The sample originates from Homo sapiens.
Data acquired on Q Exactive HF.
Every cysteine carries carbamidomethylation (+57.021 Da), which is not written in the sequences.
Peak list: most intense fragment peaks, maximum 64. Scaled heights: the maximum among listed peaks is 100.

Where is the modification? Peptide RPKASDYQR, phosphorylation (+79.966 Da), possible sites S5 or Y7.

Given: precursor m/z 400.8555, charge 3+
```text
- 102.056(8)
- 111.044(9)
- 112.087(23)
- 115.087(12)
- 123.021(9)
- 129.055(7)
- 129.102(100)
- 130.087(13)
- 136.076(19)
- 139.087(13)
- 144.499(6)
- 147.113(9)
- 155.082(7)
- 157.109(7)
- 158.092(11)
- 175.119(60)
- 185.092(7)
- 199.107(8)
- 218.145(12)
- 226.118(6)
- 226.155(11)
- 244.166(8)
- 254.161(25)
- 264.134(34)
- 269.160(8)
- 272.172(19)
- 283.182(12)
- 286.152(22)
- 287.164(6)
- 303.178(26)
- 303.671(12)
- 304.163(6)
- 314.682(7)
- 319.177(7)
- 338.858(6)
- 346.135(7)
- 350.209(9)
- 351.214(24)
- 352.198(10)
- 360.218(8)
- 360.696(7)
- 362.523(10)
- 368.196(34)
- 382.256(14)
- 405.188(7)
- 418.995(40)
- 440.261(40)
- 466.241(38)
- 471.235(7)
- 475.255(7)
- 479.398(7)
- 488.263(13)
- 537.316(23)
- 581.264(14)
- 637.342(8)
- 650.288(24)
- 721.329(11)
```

S5 is the site: RPKAS[Phospho]DYQR. The fragment evidence, y3 at 466.241 and y4 at 581.264, agrees with S5 but not with Y7.

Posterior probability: 0.99
Annotated peaks: {"Imm-R-NH3": 112.087, "Imm-Y": 136.076, "y1-H2O": 157.109, "y1-NH3": 158.092, "y1": 175.119, "b4-H2O²⁺": 218.145, "b2": 254.161, "y2-NH3": 286.152, "y2": 303.178, "b6-H3PO4²⁺": 319.177, "parent-H3PO4³⁺": 368.196, "b3": 382.256, "y3": 466.241, "y4": 581.264, "b6-H3PO4": 637.342, "y5-H3PO4": 650.288, "y6-H3PO4": 721.329}